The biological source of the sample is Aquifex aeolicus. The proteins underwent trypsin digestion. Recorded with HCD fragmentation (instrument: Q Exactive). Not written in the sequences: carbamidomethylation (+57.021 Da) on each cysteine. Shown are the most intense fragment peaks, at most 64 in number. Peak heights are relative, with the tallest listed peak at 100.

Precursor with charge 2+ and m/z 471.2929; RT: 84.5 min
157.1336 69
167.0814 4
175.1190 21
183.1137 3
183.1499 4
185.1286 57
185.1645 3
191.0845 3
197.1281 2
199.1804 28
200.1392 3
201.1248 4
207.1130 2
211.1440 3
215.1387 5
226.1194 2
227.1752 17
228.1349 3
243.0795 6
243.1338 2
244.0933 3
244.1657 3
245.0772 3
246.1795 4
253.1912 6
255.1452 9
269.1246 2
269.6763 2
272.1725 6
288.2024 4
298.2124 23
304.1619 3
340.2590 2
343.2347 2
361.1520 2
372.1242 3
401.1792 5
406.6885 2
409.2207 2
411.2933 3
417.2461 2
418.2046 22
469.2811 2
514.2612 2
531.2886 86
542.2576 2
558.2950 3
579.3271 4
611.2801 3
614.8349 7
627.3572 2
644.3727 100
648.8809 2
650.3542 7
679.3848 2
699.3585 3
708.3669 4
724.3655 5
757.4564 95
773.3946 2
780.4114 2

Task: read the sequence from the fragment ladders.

Precursor m/z 471.2929, charge 2+, neutral mass 940.571 Da.

y ladder, starting at 19.018 for water plus a proton, read from the C-terminus:
y1 175.1190: +156.1012 = R
y2 304.1619: +129.0429 = E
y3 418.2046: +114.0427 = N
y4 531.2886: +113.0840 = L/I
y5 644.3727: +113.0841 = L/I
y6 757.4564: +113.0837 = L/I
Last y -> MH+ (whole peptide): 184.12 = possibly A + L/I (order not shown)

b series, N-terminal residue first, counted from a proton (1.007):
b2 185.1286: +184.1213 = possibly A + L/I (order not shown)
b3 298.2124: +113.0838 = L/I
b4 411.2933: +113.0809 = L/I

Partial sequence: <gap 184.1213>LLLNER. Each L may be isoleucine.

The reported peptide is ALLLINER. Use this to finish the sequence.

- AL: calculated 184.121, observed 184.1213
Calculated mass 940.571 Da; observed 940.571 Da.

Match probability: 0.99
Ion assignments:
y5 644.37
y6 757.46
y4 531.29
a2 157.13
b2 185.13
LL-CO internal 199.18
b3 298.21
y3 418.20
y1 175.12
LL internal 227.18
y3-NH3 401.18
IN-CO internal 200.14
IN internal 228.13
b4 411.29
y2 304.16
NE internal 244.09
LLL internal 340.26
y4-NH3 514.26